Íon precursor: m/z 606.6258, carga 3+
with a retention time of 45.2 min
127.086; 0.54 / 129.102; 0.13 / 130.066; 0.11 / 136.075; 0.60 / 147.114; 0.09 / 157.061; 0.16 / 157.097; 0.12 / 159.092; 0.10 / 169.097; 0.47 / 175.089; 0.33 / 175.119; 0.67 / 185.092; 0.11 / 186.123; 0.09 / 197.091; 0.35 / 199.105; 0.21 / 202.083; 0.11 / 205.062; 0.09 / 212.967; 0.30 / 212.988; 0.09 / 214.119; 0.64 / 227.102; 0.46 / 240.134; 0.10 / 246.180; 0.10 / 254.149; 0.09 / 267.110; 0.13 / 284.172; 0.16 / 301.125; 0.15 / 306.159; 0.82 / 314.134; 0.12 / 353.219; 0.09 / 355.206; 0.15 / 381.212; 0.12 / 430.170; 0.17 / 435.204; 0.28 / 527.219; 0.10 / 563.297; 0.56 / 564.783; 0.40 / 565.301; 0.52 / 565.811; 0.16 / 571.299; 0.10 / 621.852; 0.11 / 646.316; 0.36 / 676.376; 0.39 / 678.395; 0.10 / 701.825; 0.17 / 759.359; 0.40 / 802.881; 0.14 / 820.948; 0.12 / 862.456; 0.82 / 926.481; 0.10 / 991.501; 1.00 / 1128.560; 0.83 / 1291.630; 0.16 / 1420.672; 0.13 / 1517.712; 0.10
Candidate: VNSPEYHEWLKEMR (confidence 99%)
Chemical formula: C81H120N22O24S
Calculated monoisotopic mass: 1816.8567 Da
Precursor error: -0.6 ppm
Matched intensity: 68%
Backbone bonds with an ion: 12 of 13
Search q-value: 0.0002
Protein match: Crotonyl-CoA carboxylase/reductase (SAMN04488557_0099, A0A1I7MTN1)
Precursor neutral mass: 1816.856 Da
Residues the ladder does not order: V1-N2
Peak annotations: 991.501 = y7, 1128.560 = y8, 306.159 = y2, 862.456 = y6, 175.119 = y1, 214.119 = b2, 136.075 = imm. Y, 563.297 = y4, 227.102 = int PE, 759.359 = y11++, 564.783 = y8++, 676.376 = y5, 646.316 = y9++, 197.091 = b2-NH3, 435.204 = y3, 430.170 = int EYH, 701.825 = y10-H2O++, 1291.630 = y9, 802.881 = y12++, 267.110 = int HE, 1420.672 = y10, 157.097 = int SP-CO, 314.134 = int SPE, 202.083 = int NS, 185.092 = int SP, 159.092 = imm. W, 1517.712 = y11, 186.123 = a2

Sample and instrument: Taxonomy: Hyphomicrobium sp. MC8b. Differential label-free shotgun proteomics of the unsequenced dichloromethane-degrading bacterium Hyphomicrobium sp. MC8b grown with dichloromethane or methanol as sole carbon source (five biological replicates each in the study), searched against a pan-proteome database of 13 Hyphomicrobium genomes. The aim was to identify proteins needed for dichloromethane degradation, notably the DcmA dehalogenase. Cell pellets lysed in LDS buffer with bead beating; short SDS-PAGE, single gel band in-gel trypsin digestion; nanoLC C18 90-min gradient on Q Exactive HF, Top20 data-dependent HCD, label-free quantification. Sample conditions: strain: MC8b; material: cells; medium: mineral minimal medium; time: exponential phase; genome: PRJEB40967. Digestion: trypsin. Acquisition instrument: Q Exactive HF.